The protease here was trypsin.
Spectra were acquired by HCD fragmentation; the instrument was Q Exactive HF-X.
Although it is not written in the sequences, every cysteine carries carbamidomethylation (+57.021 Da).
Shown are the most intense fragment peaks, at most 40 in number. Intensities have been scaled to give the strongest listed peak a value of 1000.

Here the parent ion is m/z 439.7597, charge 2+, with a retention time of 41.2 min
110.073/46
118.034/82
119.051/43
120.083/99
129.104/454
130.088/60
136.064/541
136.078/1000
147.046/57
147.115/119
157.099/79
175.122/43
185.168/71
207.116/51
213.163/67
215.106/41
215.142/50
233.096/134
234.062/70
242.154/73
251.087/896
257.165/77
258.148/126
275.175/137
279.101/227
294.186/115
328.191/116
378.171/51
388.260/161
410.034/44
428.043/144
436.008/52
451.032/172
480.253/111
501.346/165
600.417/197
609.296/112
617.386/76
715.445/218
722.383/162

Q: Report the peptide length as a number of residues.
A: Number of residues: 7.

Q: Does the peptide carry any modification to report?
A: No modification to report.

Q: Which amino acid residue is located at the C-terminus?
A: Lysine (K)

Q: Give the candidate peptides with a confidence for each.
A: {"YDVLLQK": "99%"}

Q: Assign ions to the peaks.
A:
129.10	y1-H2O
130.09	y1-NH3
136.08	imm. Y
147.12	y1
257.17	y2-H2O
258.15	y2-NH3
275.18	y2
279.10	b2
328.19	internal DVL
378.17	b3
388.26	y3
501.35	y4
600.42	y5
715.45	y6